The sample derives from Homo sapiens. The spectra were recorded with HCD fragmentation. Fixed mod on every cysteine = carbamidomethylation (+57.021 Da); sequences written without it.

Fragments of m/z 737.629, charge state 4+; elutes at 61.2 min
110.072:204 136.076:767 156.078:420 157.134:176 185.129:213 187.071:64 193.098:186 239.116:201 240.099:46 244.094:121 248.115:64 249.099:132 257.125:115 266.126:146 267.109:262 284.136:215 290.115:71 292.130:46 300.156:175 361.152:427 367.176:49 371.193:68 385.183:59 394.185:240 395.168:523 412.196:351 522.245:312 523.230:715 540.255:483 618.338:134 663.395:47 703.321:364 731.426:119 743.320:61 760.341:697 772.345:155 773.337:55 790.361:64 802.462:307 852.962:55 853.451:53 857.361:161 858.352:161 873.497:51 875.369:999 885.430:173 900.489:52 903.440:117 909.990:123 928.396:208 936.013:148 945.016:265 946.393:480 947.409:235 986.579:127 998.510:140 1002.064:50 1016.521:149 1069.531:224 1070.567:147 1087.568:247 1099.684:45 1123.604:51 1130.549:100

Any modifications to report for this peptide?
No, there is none to report.

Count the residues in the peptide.
27 residues long.

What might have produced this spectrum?
1. EGGYFHVLLAPGVHNIIAIADGYQQQH, near certain, 99%

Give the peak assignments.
[(875.369, "y7"), (136.076, "immonium Y"), (523.230, "y4-17"), (760.341, "y6"), (395.168, "y3-17"), (540.255, "y4"), (946.393, "y8"), (156.078, "y1"), (703.321, "y5"), (412.196, "y3"), (522.245, "y4-18"), (945.016, "b18^2"), (267.109, "y2-17"), (1087.568, "b10"), (394.185, "y3-18"), (284.136, "y2"), (185.129, "int(LA)"), (928.396, "y8-18"), (110.072, "immonium H"), (157.134, "int(LA-28)"), (300.156, "int(IAD)"), (885.430, "b8-18"), (858.352, "y7-17"), (857.361, "y7-18"), (772.345, "b7-18"), (1016.521, "b9"), (936.013, "b18-18^2"), (1070.567, "y20-18^2"), (266.126, "y2-18"), (998.510, "b9-18"), (618.338, "int(PGVHNI)"), (244.094, "b3"), (903.440, "b8"), (257.125, "int(QQ)"), (371.193, "int(AIAD)"), (187.071, "b2"), (790.361, "b7"), (743.320, "y6-17"), (385.183, "int(QQQ)"), (852.962, "b16^2"), (900.489, "b17-18^2"), (292.130, "int(YQ)")]

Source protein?
Carboxypeptidase D (CPD, O75976), residues 1244 to 1270.

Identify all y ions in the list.
y1, y2, y3, y4, y5, y6, y7 and y8.